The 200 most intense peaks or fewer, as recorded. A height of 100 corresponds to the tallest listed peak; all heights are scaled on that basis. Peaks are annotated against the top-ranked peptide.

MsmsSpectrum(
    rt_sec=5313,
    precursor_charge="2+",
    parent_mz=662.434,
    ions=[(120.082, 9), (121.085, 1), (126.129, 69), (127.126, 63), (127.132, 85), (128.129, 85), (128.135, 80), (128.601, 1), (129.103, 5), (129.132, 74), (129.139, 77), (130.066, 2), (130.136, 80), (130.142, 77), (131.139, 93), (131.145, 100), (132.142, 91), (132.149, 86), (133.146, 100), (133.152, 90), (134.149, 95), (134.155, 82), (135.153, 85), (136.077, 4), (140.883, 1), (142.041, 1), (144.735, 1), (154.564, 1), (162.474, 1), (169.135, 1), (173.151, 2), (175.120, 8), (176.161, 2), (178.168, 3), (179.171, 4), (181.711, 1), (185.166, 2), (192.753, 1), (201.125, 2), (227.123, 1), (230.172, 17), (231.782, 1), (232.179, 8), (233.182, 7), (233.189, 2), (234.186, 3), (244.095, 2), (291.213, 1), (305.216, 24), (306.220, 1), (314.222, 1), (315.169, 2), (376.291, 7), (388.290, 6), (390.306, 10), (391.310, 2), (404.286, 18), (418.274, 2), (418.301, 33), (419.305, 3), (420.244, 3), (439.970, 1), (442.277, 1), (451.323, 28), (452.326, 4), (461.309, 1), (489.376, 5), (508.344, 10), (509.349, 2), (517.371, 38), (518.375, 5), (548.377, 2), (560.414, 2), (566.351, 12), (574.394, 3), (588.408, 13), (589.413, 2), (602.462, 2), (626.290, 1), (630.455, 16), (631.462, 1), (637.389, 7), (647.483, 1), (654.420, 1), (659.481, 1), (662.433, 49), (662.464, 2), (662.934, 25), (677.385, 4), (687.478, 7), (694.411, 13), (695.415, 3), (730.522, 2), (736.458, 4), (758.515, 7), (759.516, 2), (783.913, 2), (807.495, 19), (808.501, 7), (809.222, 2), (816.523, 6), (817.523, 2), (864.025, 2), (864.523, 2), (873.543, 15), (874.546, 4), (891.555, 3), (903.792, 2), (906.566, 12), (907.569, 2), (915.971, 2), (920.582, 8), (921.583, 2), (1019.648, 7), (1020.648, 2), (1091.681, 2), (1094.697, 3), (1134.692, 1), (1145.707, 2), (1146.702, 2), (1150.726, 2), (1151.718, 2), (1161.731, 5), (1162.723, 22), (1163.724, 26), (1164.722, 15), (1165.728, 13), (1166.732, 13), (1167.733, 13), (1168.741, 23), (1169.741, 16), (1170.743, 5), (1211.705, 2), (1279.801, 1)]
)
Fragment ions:
  451.323 y1 +K[+304.2071]
  508.344 y2 +G
  637.389 y3 +E
  736.458 y4 +V
  807.495 y5 +A
  920.582 y6 +L
  404.286 b1 +[+304.2071]-V
  517.371 b2 +L
  588.408 b3 +A
  687.478 b4 +V
  816.523 b5 +E
  873.543 b6 +G
  376.291 a1
  489.376 a2
  560.414 a3
  659.481 a4
  662.433 prec++
  305.216 tag ion
  126.129 tag reporter
  127.126 tag reporter
  127.132 tag reporter
  128.129 tag reporter
  128.135 tag reporter
  129.132 tag reporter
  129.139 tag reporter
  130.136 tag reporter
  130.142 tag reporter
  131.139 tag reporter
  131.145 tag reporter
  132.142 tag reporter
  132.149 tag reporter
  133.146 tag reporter
  133.152 tag reporter
  134.149 tag reporter
  134.155 tag reporter
  135.153 tag reporter
  306.220 tag ion 13C
  452.326 y1 13C
  509.349 y2 13C
  518.375 b2 13C
  589.413 b3 13C
  662.934 prec++ 13C
  808.501 y5 13C
  817.523 b5 13C
  874.546 b6 13C
  921.583 y6 13C
What it could be: {"[+304.2071]-VLAVEGK[+304.2071]": 0.99}
Modifications: a TMTpro tag on the N-terminus and a TMTpro tag on K7 | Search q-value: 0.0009 | Source protein: Spectrin beta chain, erythrocytic (Sptb, P15508) | Neutral mass: 1322.853 Da

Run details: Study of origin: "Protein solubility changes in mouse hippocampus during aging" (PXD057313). The analysed material came from Mus musculus. Sample conditions: run type: fraction series; material: hippocampus; fraction: 8. Enzyme used for proteolysis: trypsin. Mass spectrometer Orbitrap Exploris 480, fragmentation HCD.